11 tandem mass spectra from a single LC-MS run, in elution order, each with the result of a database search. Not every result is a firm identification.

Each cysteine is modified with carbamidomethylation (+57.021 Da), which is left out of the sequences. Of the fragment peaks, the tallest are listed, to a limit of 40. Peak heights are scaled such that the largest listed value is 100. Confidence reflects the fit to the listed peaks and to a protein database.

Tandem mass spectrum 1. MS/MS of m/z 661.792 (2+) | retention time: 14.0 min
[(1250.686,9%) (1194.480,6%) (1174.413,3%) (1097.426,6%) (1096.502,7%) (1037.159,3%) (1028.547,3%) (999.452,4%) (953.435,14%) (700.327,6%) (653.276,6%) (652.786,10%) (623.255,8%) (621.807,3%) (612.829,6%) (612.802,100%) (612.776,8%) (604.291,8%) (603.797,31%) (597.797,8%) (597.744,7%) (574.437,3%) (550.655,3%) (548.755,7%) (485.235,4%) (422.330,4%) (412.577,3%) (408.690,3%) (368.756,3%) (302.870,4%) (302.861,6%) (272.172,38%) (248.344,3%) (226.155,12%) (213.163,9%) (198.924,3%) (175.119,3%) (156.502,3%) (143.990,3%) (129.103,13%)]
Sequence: KPSGDSQPSS(ph)PR, 95%
Formula: C50H84N17O23P
Protein's organism: Homo sapiens
Measured neutral mass: 1321.569 Da
Interpreted peaks:
[(1250.686,9%)[?] (1194.480,6%)[y11] (1174.413,3%)[?] (1097.426,6%)[y10] (1096.502,7%)[y11-H3PO4] (1037.159,3%)[?] (1028.547,3%)[?] (999.452,4%)[y10-H3PO4] (953.435,14%)[b10-H3PO4] (700.327,6%)[b7] (653.276,6%)[prec-NH3^2] (652.786,10%)[prec-H2O^2] (623.255,8%)[y5] (621.807,3%)[?] (612.829,6%)[?] (612.802,100%)[prec-H3PO4^2] (612.776,8%)[?] (604.291,8%)[?] (603.797,31%)[?] (597.797,8%)[?] (597.744,7%)[y11^2] (574.437,3%)[?] (550.655,3%)[?] (548.755,7%)[y11-H3PO4^2] (485.235,4%)[b5] (422.330,4%)[?] (412.577,3%)[?] (408.690,3%)[?] (368.756,3%)[?] (302.870,4%)[?] (302.861,6%)[?] (272.172,38%)[y2] (248.344,3%)[?] (226.155,12%)[b2] (213.163,9%)[?] (198.924,3%)[?] (175.119,3%)[y1] (156.502,3%)[?] (143.990,3%)[?] (129.103,13%)[?]]

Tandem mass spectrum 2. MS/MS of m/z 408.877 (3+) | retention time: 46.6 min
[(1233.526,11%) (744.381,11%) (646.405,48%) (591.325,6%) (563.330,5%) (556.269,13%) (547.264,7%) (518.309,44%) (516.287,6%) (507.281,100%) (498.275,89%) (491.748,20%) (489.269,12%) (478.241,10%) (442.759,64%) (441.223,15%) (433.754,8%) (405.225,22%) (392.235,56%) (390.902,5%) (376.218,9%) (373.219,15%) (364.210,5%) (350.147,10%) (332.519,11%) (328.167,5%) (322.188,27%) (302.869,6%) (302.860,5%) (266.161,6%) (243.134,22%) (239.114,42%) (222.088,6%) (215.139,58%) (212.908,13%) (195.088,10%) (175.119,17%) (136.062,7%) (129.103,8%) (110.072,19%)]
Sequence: IETHKLT(ph)FR, 99%
Formula: C52H86N15O17P
Protein's organism: Homo sapiens
Measured neutral mass: 1223.609 Da
Interpreted peaks:
[(1233.526,11%)[?] (744.381,11%)[y5] (646.405,48%)[y5-H3PO4] (591.325,6%)[b5-H2O] (563.330,5%)[?] (556.269,13%)[y8^2] (547.264,7%)[y8-H2O^2] (518.309,44%)[y4-H3PO4] (516.287,6%)[?] (507.281,100%)[y8-H3PO4^2] (498.275,89%)[?] (491.748,20%)[y7^2] (489.269,12%)[?] (478.241,10%)[?] (442.759,64%)[y7-H3PO4^2] (441.223,15%)[y6^2] (433.754,8%)[?] (405.225,22%)[y3-H3PO4] (392.235,56%)[y6-H3PO4^2] (390.902,5%)[?] (376.218,9%)[prec-H3PO4^3] (373.219,15%)[?] (364.210,5%)[?] (350.147,10%)[?] (332.519,11%)[?] (328.167,5%)[y7^3] (322.188,27%)[y2] (302.869,6%)[?] (302.860,5%)[?] (266.161,6%)[internal-HK] (243.134,22%)[b2] (239.114,42%)[internal-TH] (222.088,6%)[?] (215.139,58%)[a2] (212.908,13%)[?] (195.088,10%)[?] (175.119,17%)[y1] (136.062,7%)[?] (129.103,8%)[?] (110.072,19%)[Imm-H]]

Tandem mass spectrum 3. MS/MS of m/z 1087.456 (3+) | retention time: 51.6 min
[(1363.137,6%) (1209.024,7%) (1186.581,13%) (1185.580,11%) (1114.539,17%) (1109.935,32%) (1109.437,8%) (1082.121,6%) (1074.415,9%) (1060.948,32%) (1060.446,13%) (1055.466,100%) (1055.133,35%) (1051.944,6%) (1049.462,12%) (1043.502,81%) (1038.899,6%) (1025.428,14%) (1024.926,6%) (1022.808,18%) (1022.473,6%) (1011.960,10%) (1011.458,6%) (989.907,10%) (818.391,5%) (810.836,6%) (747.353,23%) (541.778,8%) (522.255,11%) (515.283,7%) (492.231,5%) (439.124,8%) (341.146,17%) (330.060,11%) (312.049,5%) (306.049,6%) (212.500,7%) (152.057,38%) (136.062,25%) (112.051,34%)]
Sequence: AGET(ph)PS(ph)EEKKGEGDAATEQAAPQAPASSEEK, 45%; or AGET(ph)PSEEKKGEGDAAT(ph)EQAAPQAPASSEEK, 40%
Protein's organism: Homo sapiens
Measured neutral mass: 3259.346 Da
Interpreted peaks for the first candidate:
[(1363.137,6%)[?] (1209.024,7%)[?] (1186.581,13%)[y12+i] (1185.580,11%)[y12] (1114.539,17%)[y11] (1109.935,32%)[?] (1109.437,8%)[b21^2] (1082.121,6%)[?] (1074.415,9%)[?] (1060.948,32%)[?] (1060.446,13%)[b21-H3PO4^2] (1055.466,100%)[?] (1055.133,35%)[?] (1051.944,6%)[?] (1049.462,12%)[?] (1043.502,81%)[y10] (1038.899,6%)[?] (1025.428,14%)[b20-H3PO4^2+i] (1024.926,6%)[b20-H3PO4^2] (1022.808,18%)[?] (1022.473,6%)[?] (1011.960,10%)[?] (1011.458,6%)[?] (989.907,10%)[?] (818.391,5%)[y8] (810.836,6%)[?] (747.353,23%)[y7] (541.778,8%)[?] (522.255,11%)[y10^2] (515.283,7%)[internal-EEKK] (492.231,5%)[y4] (439.124,8%)[b4] (341.146,17%)[b4-H3PO4] (330.060,11%)[?] (312.049,5%)[?] (306.049,6%)[?] (212.500,7%)[?] (152.057,38%)[?] (136.062,25%)[?] (112.051,34%)[?]]

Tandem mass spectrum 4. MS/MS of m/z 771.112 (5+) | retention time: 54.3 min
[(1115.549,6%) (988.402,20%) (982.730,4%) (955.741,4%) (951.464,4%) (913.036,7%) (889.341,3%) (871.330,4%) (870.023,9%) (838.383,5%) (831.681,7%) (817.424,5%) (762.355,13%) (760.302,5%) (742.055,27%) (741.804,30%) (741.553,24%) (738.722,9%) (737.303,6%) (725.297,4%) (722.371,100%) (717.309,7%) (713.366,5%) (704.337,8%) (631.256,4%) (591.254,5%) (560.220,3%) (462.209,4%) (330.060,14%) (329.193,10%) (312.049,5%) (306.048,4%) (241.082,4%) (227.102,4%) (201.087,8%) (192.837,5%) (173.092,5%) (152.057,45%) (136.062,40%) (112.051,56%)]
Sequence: AETEEAEEPEEDGEEHVCVSASKHS(ph)PTEDEESAK, 25%; or AETEEAEEPEEDGEEHVCVSASKHSPTEDEES(ph)AK, 20%; or AETEEAEEPEEDGEEHVCVSAS(ph)KHSPTEDEESAK, 5%
Measured neutral mass: 3850.524 Da
Interpreted peaks for the first candidate:
[(1115.549,6%)[?] (988.402,20%)[y26^3] (982.730,4%)[?] (955.741,4%)[?] (951.464,4%)[?] (913.036,7%)[y24^3] (889.341,3%)[b8] (871.330,4%)[b8-H2O] (870.023,9%)[y23^3] (838.383,5%)[?] (831.681,7%)[y22^3] (817.424,5%)[?] (762.355,13%)[?] (760.302,5%)[b7] (742.055,27%)[?] (741.804,30%)[?] (741.553,24%)[?] (738.722,9%)[?] (737.303,6%)[?] (725.297,4%)[?] (722.371,100%)[?] (717.309,7%)[?] (713.366,5%)[?] (704.337,8%)[?] (631.256,4%)[b6] (591.254,5%)[?] (560.220,3%)[b5] (462.209,4%)[?] (330.060,14%)[?] (329.193,10%)[?] (312.049,5%)[?] (306.048,4%)[?] (241.082,4%)[?] (227.102,4%)[?] (201.087,8%)[b2] (192.837,5%)[?] (173.092,5%)[a2] (152.057,45%)[?] (136.062,40%)[?] (112.051,56%)[?]]

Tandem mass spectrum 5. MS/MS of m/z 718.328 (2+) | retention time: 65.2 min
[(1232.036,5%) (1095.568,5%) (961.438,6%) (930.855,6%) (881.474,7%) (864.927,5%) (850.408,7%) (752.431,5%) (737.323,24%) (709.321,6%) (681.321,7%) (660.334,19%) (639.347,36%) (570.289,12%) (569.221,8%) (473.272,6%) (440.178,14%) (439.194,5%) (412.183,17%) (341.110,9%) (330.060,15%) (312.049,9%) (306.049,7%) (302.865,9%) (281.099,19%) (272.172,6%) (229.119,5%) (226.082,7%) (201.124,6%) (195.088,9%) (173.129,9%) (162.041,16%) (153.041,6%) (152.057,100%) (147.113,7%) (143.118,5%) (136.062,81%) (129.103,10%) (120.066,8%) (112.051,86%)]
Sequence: QNDVEIPS(ph)PTQK, 98%
Formula: C57H95N16O25P
Protein's organism: Homo sapiens
Measured neutral mass: 1434.641 Da
Interpreted peaks:
[(1232.036,5%)[?] (1095.568,5%)[y10-H3PO4] (961.438,6%)[y8-H2O] (930.855,6%)[?] (881.474,7%)[y8-H3PO4] (864.927,5%)[?] (850.408,7%)[y7] (752.431,5%)[y7-H3PO4] (737.323,24%)[y6] (709.321,6%)[prec-H2O^2] (681.321,7%)[b6-H2O] (660.334,19%)[?] (639.347,36%)[y6-H3PO4] (570.289,12%)[?] (569.221,8%)[b5-NH3] (473.272,6%)[y4] (440.178,14%)[b4-NH3] (439.194,5%)[b4-H2O] (412.183,17%)[?] (341.110,9%)[b3-NH3] (330.060,15%)[?] (312.049,9%)[?] (306.049,7%)[?] (302.865,9%)[?] (281.099,19%)[?] (272.172,6%)[?] (229.119,5%)[?] (226.082,7%)[b2-NH3] (201.124,6%)[?] (195.088,9%)[?] (173.129,9%)[?] (162.041,16%)[?] (153.041,6%)[?] (152.057,100%)[?] (147.113,7%)[y1] (143.118,5%)[?] (136.062,81%)[?] (129.103,10%)[y1-H2O] (120.066,8%)[?] (112.051,86%)[?]]

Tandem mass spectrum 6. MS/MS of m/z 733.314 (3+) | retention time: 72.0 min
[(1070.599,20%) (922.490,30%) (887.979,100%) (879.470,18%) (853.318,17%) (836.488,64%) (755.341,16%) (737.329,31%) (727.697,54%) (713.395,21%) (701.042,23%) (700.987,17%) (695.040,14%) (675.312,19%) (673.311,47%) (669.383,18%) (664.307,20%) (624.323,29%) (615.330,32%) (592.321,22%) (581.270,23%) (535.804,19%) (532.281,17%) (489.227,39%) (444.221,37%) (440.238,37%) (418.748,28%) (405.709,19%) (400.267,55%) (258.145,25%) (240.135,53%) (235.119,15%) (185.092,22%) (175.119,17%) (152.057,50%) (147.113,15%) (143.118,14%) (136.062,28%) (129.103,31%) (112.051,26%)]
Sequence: M(ox)GPSSS(ph)PIPSPSPS(ph)PTDPKR, 50%; or M(ox)GPS(ph)SSPIPSPSPS(ph)PTDPKR, 20%; or M(ox)GPSS(ph)SPIPSPSPS(ph)PTDPKR, 20%
Protein's organism: Homo sapiens
Measured neutral mass: 2196.920 Da
Interpreted peaks for the first candidate:
[(1070.599,20%)[?] (922.490,30%)[?] (887.979,100%)[?] (879.470,18%)[y8-H3PO4] (853.318,17%)[b8] (836.488,64%)[?] (755.341,16%)[b8-H3PO4] (737.329,31%)[?] (727.697,54%)[?] (713.395,21%)[y6] (701.042,23%)[?] (700.987,17%)[?] (695.040,14%)[?] (675.312,19%)[?] (673.311,47%)[y12^2] (669.383,18%)[?] (664.307,20%)[y12-H2O^2] (624.323,29%)[y12-H3PO4^2] (615.330,32%)[?] (592.321,22%)[?] (581.270,23%)[y10^2] (535.804,19%)[?] (532.281,17%)[y10-H3PO4^2] (489.227,39%)[y8^2] (444.221,37%)[?] (440.238,37%)[y8-H3PO4^2] (418.748,28%)[?] (405.709,19%)[?] (400.267,55%)[y3] (258.145,25%)[?] (240.135,53%)[?] (235.119,15%)[?] (185.092,22%)[?] (175.119,17%)[y1] (152.057,50%)[?] (147.113,15%)[?] (143.118,14%)[?] (136.062,28%)[?] (129.103,31%)[?] (112.051,26%)[?]]

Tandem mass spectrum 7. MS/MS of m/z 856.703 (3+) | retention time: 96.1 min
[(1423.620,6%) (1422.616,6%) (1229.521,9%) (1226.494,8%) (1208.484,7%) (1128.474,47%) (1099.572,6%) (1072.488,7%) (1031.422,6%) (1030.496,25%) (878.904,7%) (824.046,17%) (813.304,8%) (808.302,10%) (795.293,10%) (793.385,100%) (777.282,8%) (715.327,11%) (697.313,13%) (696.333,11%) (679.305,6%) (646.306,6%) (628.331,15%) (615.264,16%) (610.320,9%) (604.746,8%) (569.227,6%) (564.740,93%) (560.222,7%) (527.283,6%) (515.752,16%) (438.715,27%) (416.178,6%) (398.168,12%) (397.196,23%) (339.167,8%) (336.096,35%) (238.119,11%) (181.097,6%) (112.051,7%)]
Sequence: SGTST(ph)PTTPGSTAITPGT(ph)PPSYSSR, 35%; or S(ph)GTSTPTTPGSTAITPGT(ph)PPSYSSR, 15%; or SGTS(ph)TPTTPGSTAITPGT(ph)PPSYSSR, 15%; or SGT(ph)STPTTPGSTAITPGT(ph)PPSYSSR, 5%
Measured neutral mass: 2567.087 Da
Interpreted peaks for the first candidate:
[(1423.620,6%)[b15-H2O+i] (1422.616,6%)[b15-H2O] (1229.521,9%)[y11] (1226.494,8%)[b13] (1208.484,7%)[b13-H2O] (1128.474,47%)[y10] (1099.572,6%)[?] (1072.488,7%)[?] (1031.422,6%)[y9] (1030.496,25%)[y10-H3PO4] (878.904,7%)[?] (824.046,17%)[prec-H3PO4^3] (813.304,8%)[b8] (808.302,10%)[?] (795.293,10%)[b8-H2O] (793.385,100%)[y7] (777.282,8%)[?] (715.327,11%)[b8-H3PO4] (697.313,13%)[?] (696.333,11%)[y6] (679.305,6%)[y6-NH3] (646.306,6%)[?] (628.331,15%)[?] (615.264,16%)[y11^2] (610.320,9%)[?] (604.746,8%)[?] (569.227,6%)[?] (564.740,93%)[y10^2] (560.222,7%)[?] (527.283,6%)[internal-PGSTAI] (515.752,16%)[y10-H3PO4^2] (438.715,27%)[y8-H3PO4^2] (416.178,6%)[b5-H3PO4] (398.168,12%)[?] (397.196,23%)[y7^2] (339.167,8%)[?] (336.096,35%)[internal-PGT(ph)] (238.119,11%)[?] (181.097,6%)[?] (112.051,7%)[?]]

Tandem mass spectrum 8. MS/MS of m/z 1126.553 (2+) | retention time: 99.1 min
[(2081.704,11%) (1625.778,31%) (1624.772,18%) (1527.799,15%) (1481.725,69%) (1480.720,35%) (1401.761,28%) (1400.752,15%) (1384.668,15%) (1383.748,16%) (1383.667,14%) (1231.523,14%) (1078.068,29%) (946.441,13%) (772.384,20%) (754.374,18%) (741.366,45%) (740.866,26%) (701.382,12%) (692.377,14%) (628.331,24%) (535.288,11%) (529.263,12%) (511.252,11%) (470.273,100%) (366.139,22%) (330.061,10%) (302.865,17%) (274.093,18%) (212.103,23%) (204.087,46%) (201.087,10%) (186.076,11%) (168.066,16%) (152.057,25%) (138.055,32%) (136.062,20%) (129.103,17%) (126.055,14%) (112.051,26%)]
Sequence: GSLAEAVGSPPPAATPTPT(ph)PPTR, 45%; or GSLAEAVGSPPPAATPT(ph)PTPPTR, 45%
Protein's organism: Homo sapiens
Measured neutral mass: 2251.091 Da
Interpreted peaks for the first candidate:
[(2081.704,11%)[?] (1625.778,31%)[y16+i] (1624.772,18%)[y16] (1527.799,15%)[?] (1481.725,69%)[?] (1480.720,35%)[y14] (1401.761,28%)[?] (1400.752,15%)[?] (1384.668,15%)[y13+i] (1383.748,16%)[?] (1383.667,14%)[y13] (1231.523,14%)[?] (1078.068,29%)[?] (946.441,13%)[y8] (772.384,20%)[b9] (754.374,18%)[b9-H2O] (741.366,45%)[y14^2+i] (740.866,26%)[y14^2] (701.382,12%)[?] (692.377,14%)[?] (628.331,24%)[b7] (535.288,11%)[internal-PPPAAT] (529.263,12%)[b6] (511.252,11%)[b6-H2O] (470.273,100%)[y4] (366.139,22%)[?] (330.061,10%)[?] (302.865,17%)[?] (274.093,18%)[?] (212.103,23%)[?] (204.087,46%)[?] (201.087,10%)[?] (186.076,11%)[?] (168.066,16%)[?] (152.057,25%)[?] (138.055,32%)[?] (136.062,20%)[?] (129.103,17%)[?] (126.055,14%)[?] (112.051,26%)[?]]

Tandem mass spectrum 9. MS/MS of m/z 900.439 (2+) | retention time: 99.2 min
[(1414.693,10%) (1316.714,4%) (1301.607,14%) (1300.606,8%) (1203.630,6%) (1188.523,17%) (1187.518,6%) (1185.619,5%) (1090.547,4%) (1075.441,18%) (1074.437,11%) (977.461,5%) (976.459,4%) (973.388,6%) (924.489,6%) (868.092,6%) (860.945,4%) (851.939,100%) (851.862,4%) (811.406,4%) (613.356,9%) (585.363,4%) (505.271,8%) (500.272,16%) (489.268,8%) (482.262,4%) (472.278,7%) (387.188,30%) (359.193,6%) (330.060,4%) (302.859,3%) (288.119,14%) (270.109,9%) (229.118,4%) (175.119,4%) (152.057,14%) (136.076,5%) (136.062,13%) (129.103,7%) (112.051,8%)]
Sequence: GTEVIIITTDTS(ph)PSGTK, 70%; or GTEVIIITTDT(ph)SPSGTK, 10%; or GTEVIIITT(ph)DTSPSGTK, 5%
Protein's organism: Homo sapiens
Measured neutral mass: 1798.863 Da
Interpreted peaks for the first candidate:
[(1414.693,10%)[?] (1316.714,4%)[?] (1301.607,14%)[?] (1300.606,8%)[y12] (1203.630,6%)[?] (1188.523,17%)[?] (1187.518,6%)[y11] (1185.619,5%)[?] (1090.547,4%)[?] (1075.441,18%)[?] (1074.437,11%)[y10] (977.461,5%)[y10-H3PO4+i] (976.459,4%)[y10-H3PO4] (973.388,6%)[y9] (924.489,6%)[?] (868.092,6%)[?] (860.945,4%)[?] (851.939,100%)[?] (851.862,4%)[?] (811.406,4%)[?] (613.356,9%)[b6] (585.363,4%)[a6] (505.271,8%)[?] (500.272,16%)[b5] (489.268,8%)[y5] (482.262,4%)[b5-H2O] (472.278,7%)[a5] (387.188,30%)[b4] (359.193,6%)[a4] (330.060,4%)[?] (302.859,3%)[?] (288.119,14%)[b3] (270.109,9%)[b3-H2O] (229.118,4%)[?] (175.119,4%)[?] (152.057,14%)[?] (136.076,5%)[?] (136.062,13%)[?] (129.103,7%)[y1-H2O] (112.051,8%)[?]]

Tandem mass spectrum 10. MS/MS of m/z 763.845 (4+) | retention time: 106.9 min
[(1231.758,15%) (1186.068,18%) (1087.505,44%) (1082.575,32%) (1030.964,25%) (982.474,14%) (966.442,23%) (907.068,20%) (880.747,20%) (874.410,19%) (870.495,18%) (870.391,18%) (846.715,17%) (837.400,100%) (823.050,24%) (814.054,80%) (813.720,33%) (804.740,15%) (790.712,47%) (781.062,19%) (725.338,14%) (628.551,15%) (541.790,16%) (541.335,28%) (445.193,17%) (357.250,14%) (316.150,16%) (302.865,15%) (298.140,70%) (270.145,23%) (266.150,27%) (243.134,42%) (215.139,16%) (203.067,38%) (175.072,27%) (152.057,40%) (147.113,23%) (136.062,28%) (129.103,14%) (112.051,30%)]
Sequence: DSLEAS(ph)PVLEDNSSHKT(ph)PDSLEPSPLK, 50%; or DSLEAS(ph)PVLEDNS(ph)SHKTPDSLEPSPLK, 20%; or DSLEAS(ph)PVLEDNSS(ph)HKTPDSLEPSPLK, 20%
Protein's organism: Homo sapiens
Measured neutral mass: 3051.351 Da
Interpreted peaks for the first candidate:
[(1231.758,15%)[?] (1186.068,18%)[?] (1087.505,44%)[y19^2] (1082.575,32%)[y10] (1030.964,25%)[y18^2] (982.474,14%)[?] (966.442,23%)[y17^2] (907.068,20%)[?] (880.747,20%)[?] (874.410,19%)[?] (870.495,18%)[y8] (870.391,18%)[?] (846.715,17%)[?] (837.400,100%)[?] (823.050,24%)[?] (814.054,80%)[?] (813.720,33%)[?] (804.740,15%)[?] (790.712,47%)[y21^3] (781.062,19%)[?] (725.338,14%)[y19^3] (628.551,15%)[?] (541.790,16%)[y10^2] (541.335,28%)[y5] (445.193,17%)[b4] (357.250,14%)[y3] (316.150,16%)[b3] (302.865,15%)[?] (298.140,70%)[b3-H2O] (270.145,23%)[?] (266.150,27%)[?] (243.134,42%)[internal-LE] (215.139,16%)[internal-LE-CO] (203.067,38%)[b2] (175.072,27%)[a2] (152.057,40%)[?] (147.113,23%)[y1] (136.062,28%)[?] (129.103,14%)[y1-H2O] (112.051,30%)[?]]

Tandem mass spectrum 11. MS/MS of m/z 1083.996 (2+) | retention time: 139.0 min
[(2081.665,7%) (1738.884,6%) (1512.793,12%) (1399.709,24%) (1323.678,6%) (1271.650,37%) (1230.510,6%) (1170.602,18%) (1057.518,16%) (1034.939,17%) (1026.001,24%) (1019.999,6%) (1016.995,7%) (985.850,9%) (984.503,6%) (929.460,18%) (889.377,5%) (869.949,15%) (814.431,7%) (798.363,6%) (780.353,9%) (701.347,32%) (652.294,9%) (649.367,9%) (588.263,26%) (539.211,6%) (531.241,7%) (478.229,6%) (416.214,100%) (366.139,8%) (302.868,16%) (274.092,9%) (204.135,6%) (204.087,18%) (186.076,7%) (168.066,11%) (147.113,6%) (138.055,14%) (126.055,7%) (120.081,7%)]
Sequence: SSSS(ph)PELQTLQDILGDPGDK, 50%; or S(ph)SSSPELQTLQDILGDPGDK, 20%; or SS(ph)SSPELQTLQDILGDPGDK, 15%; or SSS(ph)SPELQTLQDILGDPGDK, 10%
Protein's organism: Homo sapiens
Measured neutral mass: 2165.977 Da
Interpreted peaks for the first candidate:
[(2081.665,7%)[?] (1738.884,6%)[y16] (1512.793,12%)[y14] (1399.709,24%)[y13] (1323.678,6%)[?] (1271.650,37%)[y12] (1230.510,6%)[?] (1170.602,18%)[y11] (1057.518,16%)[y10] (1034.939,17%)[?] (1026.001,24%)[?] (1019.999,6%)[?] (1016.995,7%)[?] (985.850,9%)[?] (984.503,6%)[?] (929.460,18%)[y9] (889.377,5%)[?] (869.949,15%)[y16^2] (814.431,7%)[y8] (798.363,6%)[b8-H3PO4] (780.353,9%)[?] (701.347,32%)[y7] (652.294,9%)[?] (649.367,9%)[?] (588.263,26%)[y6] (539.211,6%)[?] (531.241,7%)[y5] (478.229,6%)[?] (416.214,100%)[y4] (366.139,8%)[?] (302.868,16%)[?] (274.092,9%)[?] (204.135,6%)[?] (204.087,18%)[?] (186.076,7%)[?] (168.066,11%)[?] (147.113,6%)[y1] (138.055,14%)[?] (126.055,7%)[?] (120.081,7%)[?]]

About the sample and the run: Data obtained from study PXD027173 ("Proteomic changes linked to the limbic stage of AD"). The sample is from Homo sapiens. The sample: material: brain tissue, entorhinal cortex; clinical group: Alzheimer's disease (Braak stage III-IV); extract: Fe(III)-IMAC phosphopeptide enrichment. Cleavage enzyme: trypsin. MS instrument: Q Exactive HF | fragmentation: HCD.